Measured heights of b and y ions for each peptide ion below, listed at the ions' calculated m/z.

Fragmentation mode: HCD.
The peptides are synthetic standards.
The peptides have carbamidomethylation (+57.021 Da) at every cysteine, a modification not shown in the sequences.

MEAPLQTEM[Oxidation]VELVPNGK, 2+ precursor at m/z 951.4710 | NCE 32
147.113, 1 = y1 / 204.134, 7 = y2 / 261.090, 14 = b2 / 318.177, 6 = y3 / 332.127, 7 = b3 / 415.230, 100 = y4 / 429.180, 2 = b4 / 514.298, 11 = y5
542.264, 2 = b5 / 627.382, 5 = y6 / 670.323, 2 = b6 / 680.842, 2 = y12 2+ / 756.425, 5 = y7 / 771.371, 1 = b7 / 785.911, 6 = y14 2+ / 821.429, 2 = y15 2+
855.493, 3 = y8 / 900.413, 1 = b8 / 1002.529, 3 = y9 / 1131.571, 3 = y10 / 1232.619, 5 = y11 / 1360.678, 3 = y12 / 1473.762, 2 = y13 / 1570.815, 2 = y14

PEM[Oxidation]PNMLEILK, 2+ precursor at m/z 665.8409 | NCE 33
147.113, 38 = y1 / 227.103, 83 = b2 / 260.197, 28 = y2 / 373.281, 14 = y3 / 374.138, 74 = b3 / 471.191, 2 = b4 / 479.276, 16 = y8 2+ / 502.324, 11 = y4
552.793, 13 = y9 2+ / 615.408, 9 = y5 / 716.274, 13 = b6 / 746.448, 6 = y6 / 829.358, 5 = b7 / 860.491, 10 = y7 / 957.544, 100 = y8 / 1104.579, 22 = y9
1184.569, 2 = b10 / 1233.622, 7 = y10

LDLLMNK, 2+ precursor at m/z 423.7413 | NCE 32
147.113, 32 = y1 / 229.118, 90 = b2 / 261.156, 100 = y2 / 342.202, 51 = b3 / 392.196, 91 = y3 / 505.280, 55 = y4 / 618.364, 61 = y5 / 733.391, 65 = y6

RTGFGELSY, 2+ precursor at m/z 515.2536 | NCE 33
182.081, 57 = y1 / 269.113, 41 = y2 / 315.178, 1 = b3 / 324.659, 1 = b6 2+ / 424.717, 5 = b8 2+ / 462.246, 6 = b4 / 519.267, 10 = b5 / 648.310, 100 = b6
761.394, 48 = b7 / 848.426, 34 = b8

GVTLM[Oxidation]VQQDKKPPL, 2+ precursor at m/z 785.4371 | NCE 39
157.097, 12 = b2 / 229.155, 72 = y2 / 258.145, 24 = b3 / 326.207, 100 = y3 / 371.229, 4 = b4 / 454.302, 3 = y4 / 518.264, 3 = b5 / 582.397, 2 = y5
617.333, 1 = b6 / 1052.610, 1 = y9

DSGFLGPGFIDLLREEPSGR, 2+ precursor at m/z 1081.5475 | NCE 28
175.119, 2 = y1 / 407.156, 2 = b4 / 416.225, 23 = y4 / 520.240, 1 = b5 / 545.268, 9 = y5 / 577.262, 1 = b6 / 674.314, 3 = b7 / 793.420, 7 = y14 2+
821.931, 6 = y15 2+ / 878.473, 3 = y16 2+ / 980.518, 5 = y18 2+ / 991.488, 2 = b10 / 1024.034, 100 = y19 2+ / 1056.580, 23 = y9 / 1106.515, 8 = b11 / 1617.827, 2 = b15
1746.870, 3 = b16

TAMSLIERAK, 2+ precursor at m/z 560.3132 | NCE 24
147.113, 13 = y1 / 173.092, 40 = b2 / 218.150, 5 = y2 / 304.133, 12 = b3 / 374.251, 16 = y3 / 391.165, 13 = b4 / 408.751, 13 = y7 2+ / 451.742, 2 = b8 2+
474.271, 100 = y8 2+ / 487.260, 2 = b9 2+ / 503.294, 27 = y4 / 509.789, 21 = y9 2+ / 616.378, 59 = y5 / 729.462, 30 = y6 / 816.494, 76 = y7 / 902.476, 7 = b8
947.534, 44 = y8 / 973.514, 13 = b9

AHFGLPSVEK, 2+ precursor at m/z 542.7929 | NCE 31
147.113, 11 = y1 / 209.103, 100 = b2 / 276.155, 9 = y2 / 356.172, 23 = b3 / 375.224, 4 = y3 / 413.193, 11 = b4 / 462.256, 2 = y4 / 507.274, 30 = y9 2+
526.277, 15 = b5 / 559.309, 40 = y5 / 672.393, 4 = y6 / 710.362, 4 = b7 / 729.414, 32 = y7 / 809.430, 4 = b8 / 876.483, 68 = y8 / 938.473, 3 = b9

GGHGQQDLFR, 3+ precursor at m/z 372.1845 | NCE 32
175.119, 46 = y1 / 218.139, 1 = y3 2+ / 219.098, 9 = b5 2+ / 252.109, 32 = b3 / 309.131, 12 = b4 / 322.187, 100 = y2 / 435.271, 53 = y3 / 437.189, 21 = b5
550.298, 31 = y4 / 565.248, 3 = b6 / 678.357, 2 = y5 / 680.275, 6 = b7

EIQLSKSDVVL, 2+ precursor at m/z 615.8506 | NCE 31
132.102, 60 = y1 / 231.170, 63 = y2 / 243.134, 25 = b2 / 371.193, 51 = b3 / 451.235, 10 = b8 2+ / 484.277, 22 = b4 / 571.309, 14 = b5 / 660.393, 15 = y6
747.425, 38 = y7 / 786.436, 9 = b7 / 860.509, 36 = y8 / 901.463, 96 = b8 / 988.567, 22 = y9 / 1000.531, 100 = b9 / 1099.599, 10 = b10

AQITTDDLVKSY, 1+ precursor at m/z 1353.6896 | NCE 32
200.103, 77 = b2 / 313.187, 44 = b3 / 397.208, 69 = y3 / 414.235, 38 = b4 / 496.277, 20 = y4 / 630.309, 14 = b6 / 724.388, 17 = y6 / 745.336, 100 = b7
858.420, 75 = b8 / 940.462, 27 = y8 / 957.489, 42 = b9 / 1041.510, 18 = y9 / 1154.594, 19 = y10 / 1172.616, 42 = b11

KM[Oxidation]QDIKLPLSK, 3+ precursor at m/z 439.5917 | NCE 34
147.113, 21 = y1 / 222.644, 14 = y4 2+ / 234.145, 51 = y2 / 276.138, 5 = b2 / 279.186, 3 = y5 2+ / 343.234, 8 = y6 2+ / 347.229, 14 = y3 / 399.776, 14 = y7 2+
404.196, 4 = b3 / 437.247, 8 = b7 2+ / 444.282, 100 = y4 / 485.773, 5 = b8 2+ / 519.223, 36 = b4 / 557.366, 50 = y5 / 594.836, 3 = y10 2+ / 632.307, 17 = b5
685.461, 24 = y6 / 760.402, 5 = b6 / 798.545, 1 = y7 / 873.486, 3 = b7 / 913.572, 3 = y8

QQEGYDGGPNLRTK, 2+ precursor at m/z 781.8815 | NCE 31
147.113, 4 = y1 / 248.160, 6 = y2 / 257.124, 20 = b2 / 386.167, 7 = b3 / 404.262, 16 = y3 / 421.746, 10 = y8 2+ / 479.259, 6 = y9 2+ / 517.346, 7 = y4
560.791, 5 = y10 2+ / 589.302, 14 = y11 2+ / 606.252, 2 = b5 / 631.389, 2 = y5 / 653.823, 14 = y12 2+ / 708.829, 23 = b13 2+ / 717.852, 6 = y13 2+ / 721.279, 6 = b6
728.441, 23 = y6 / 785.463, 18 = y7 / 842.484, 100 = y8 / 957.511, 49 = y9 / 1120.575, 12 = y10 / 1177.596, 36 = y11 / 1306.639, 37 = y12